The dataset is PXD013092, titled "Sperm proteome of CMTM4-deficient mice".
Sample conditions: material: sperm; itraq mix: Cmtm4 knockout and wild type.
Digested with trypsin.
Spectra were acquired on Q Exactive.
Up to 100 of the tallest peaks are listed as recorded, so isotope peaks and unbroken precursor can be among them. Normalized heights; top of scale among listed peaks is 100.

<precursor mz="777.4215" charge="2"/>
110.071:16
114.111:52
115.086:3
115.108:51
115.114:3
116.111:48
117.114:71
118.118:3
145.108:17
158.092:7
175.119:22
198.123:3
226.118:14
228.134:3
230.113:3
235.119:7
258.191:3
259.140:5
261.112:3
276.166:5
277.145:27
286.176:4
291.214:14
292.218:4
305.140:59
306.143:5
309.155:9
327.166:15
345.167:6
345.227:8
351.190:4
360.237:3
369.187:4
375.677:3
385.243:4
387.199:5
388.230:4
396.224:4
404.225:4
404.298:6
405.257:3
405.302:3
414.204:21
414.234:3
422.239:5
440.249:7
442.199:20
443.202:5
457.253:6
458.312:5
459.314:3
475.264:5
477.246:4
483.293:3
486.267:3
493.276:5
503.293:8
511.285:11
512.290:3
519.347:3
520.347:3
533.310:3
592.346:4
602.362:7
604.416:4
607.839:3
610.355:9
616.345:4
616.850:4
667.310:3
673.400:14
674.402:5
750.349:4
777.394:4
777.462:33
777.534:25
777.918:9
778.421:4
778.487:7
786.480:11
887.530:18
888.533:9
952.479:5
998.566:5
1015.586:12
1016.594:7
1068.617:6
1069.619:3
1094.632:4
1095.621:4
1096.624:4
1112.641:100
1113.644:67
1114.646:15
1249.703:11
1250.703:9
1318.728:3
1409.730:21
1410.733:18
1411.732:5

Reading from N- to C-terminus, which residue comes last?
Arginine [R].

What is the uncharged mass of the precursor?
From (m/z − 1.00728) × 2 we get 1552.828 Da.

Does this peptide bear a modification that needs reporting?
Yes, this peptide has an iTRAQ 4-plex tag on the N-terminus and carbamidomethylation on C1.

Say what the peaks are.
immonium H 110.07
tag reporter 114.11
tag reporter 115.11
tag reporter 115.11
tag reporter 116.11
tag reporter 117.11
tag reporter M+1 118.12
cleaved tag 145.11
y(1)-NH3 158.09
y(1) 175.12
int PQ-CO 198.12
int PQ 226.12
int VQ 228.13
int QT 230.11
int HP 235.12
y(2)-NH3 259.14
y(2) 276.17
a(1) 277.15
int TIA 286.18
b(1) 305.14
b(1) M+1 306.14
int PQT-H2O 309.16
int PQT 327.17
int TIAV 385.24
y(3)-NH3 387.20
y(3) 404.23
a(2) 414.20
int QTIA 414.23
int PQTI 440.25
b(2) 442.20
b(2) M+1 443.20
y(4)-NH3 486.27
y(4) 503.29
int PQTIA 511.29
int PQTIA M+1 512.29
y(5) 602.36
int PQTIAV 610.36
y(11)-H2O²⁺ 616.35
y(11)-H2O²⁺ M+1 616.85
b(4) 667.31
y(6) 673.40
y(6) M+1 674.40
b(5)-H2O 750.35
y(7) 786.48
y(8) 887.53
y(8) M+1 888.53
b(7) 952.48
y(9)-NH3 998.57
y(9) 1015.59
y(9) M+1 1016.59
y(10)-H2O 1094.63
y(10)-NH3 1095.62
y(10)-NH3 M+1 1096.62
y(10) 1112.64
y(10) M+1 1113.64
y(10) M+2 1114.65
y(11) 1249.70
y(11) M+1 1250.70

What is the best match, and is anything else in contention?
[+144.1021]-C[+57.0215]HPQTIAVVQTR
Reliability: 0.99
Alternative assignments: nothing close

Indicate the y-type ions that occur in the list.
y1, y2, y3, y4, y5, y6, y7, y8, y9, y10 and y11.

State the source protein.
Glycine dehydrogenase (decarboxylating), mitochondrial (Gldc, Q91W43), residues 230 to 241.